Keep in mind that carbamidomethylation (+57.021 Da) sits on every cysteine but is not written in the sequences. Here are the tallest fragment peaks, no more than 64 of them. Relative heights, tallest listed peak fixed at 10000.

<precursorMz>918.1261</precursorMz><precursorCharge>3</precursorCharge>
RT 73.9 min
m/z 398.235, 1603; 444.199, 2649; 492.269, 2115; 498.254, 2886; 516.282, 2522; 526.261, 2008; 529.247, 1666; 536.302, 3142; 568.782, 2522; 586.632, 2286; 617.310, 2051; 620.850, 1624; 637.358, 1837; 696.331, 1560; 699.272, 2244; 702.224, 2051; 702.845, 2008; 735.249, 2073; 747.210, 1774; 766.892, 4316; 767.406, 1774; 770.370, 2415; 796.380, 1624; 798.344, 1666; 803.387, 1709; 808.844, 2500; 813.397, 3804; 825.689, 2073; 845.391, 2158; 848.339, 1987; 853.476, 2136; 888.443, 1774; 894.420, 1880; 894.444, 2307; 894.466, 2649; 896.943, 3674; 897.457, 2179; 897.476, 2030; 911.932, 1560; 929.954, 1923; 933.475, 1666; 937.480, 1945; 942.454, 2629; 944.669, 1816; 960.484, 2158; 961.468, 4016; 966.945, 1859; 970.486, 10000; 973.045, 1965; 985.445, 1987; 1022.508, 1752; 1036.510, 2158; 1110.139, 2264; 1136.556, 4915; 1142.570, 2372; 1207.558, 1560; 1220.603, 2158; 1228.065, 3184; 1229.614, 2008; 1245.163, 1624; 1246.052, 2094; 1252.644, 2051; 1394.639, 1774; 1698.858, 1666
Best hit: GQLATDQVFPYPSVLNQEQTEFLK 90%
Mods: none
Calculated mass: 2751.3756 Da
Error: -6.9 ppm
Share of listed intensity explained: 34%
Cleavages seen: 8 of 23
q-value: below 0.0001
Peak assignments:
m/z 398.235, 1603 = none; 444.199, 2649 = none; 492.269, 2115 = none; 498.254, 2886 = none; 516.282, 2522 = none; 526.261, 2008 = none; 529.247, 1666 = none; 536.302, 3142 = y4; 568.782, 2522 = y9^2+; 586.632, 2286 = none; 617.310, 2051 = none; 620.850, 1624 = none; 637.358, 1837 = y5; 696.331, 1560 = b7-H2O; 699.272, 2244 = none; 702.224, 2051 = none; 702.845, 2008 = none; 735.249, 2073 = none; 747.210, 1774 = none; 766.892, 4316 = y13^2+; 767.406, 1774 = none; 770.370, 2415 = none; 796.380, 1624 = b8-NH3; 798.344, 1666 = none; 803.387, 1709 = none; 808.844, 2500 = none; 813.397, 3804 = b8; 825.689, 2073 = none; 845.391, 2158 = none; 848.339, 1987 = none; 853.476, 2136 = none; 888.443, 1774 = y15-NH3^2+; 894.420, 1880 = none; 894.444, 2307 = none; 894.466, 2649 = y7; 896.943, 3674 = y15^2+; 897.457, 2179 = none; 897.476, 2030 = none; 911.932, 1560 = none; 929.954, 1923 = none; 933.475, 1666 = none; 937.480, 1945 = none; 942.454, 2629 = b9-H2O; 944.669, 1816 = none; 960.484, 2158 = b9; 961.468, 4016 = none; 966.945, 1859 = none; 970.486, 10000 = y16^2+; 973.045, 1965 = none; 985.445, 1987 = none; 1022.508, 1752 = y8; 1036.510, 2158 = none; 1110.139, 2264 = none; 1136.556, 4915 = y9; 1142.570, 2372 = none; 1207.558, 1560 = none; 1220.603, 2158 = b11; 1228.065, 3184 = none; 1229.614, 2008 = none; 1245.163, 1624 = none; 1246.052, 2094 = none; 1252.644, 2051 = none; 1394.639, 1774 = none; 1698.858, 1666 = none

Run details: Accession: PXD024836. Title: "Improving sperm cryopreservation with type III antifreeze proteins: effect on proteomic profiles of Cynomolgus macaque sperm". Experimental condition: organism: Macaca fascicularis; material: sperm. Protease: trypsin. Instrument | timsTOF Pro.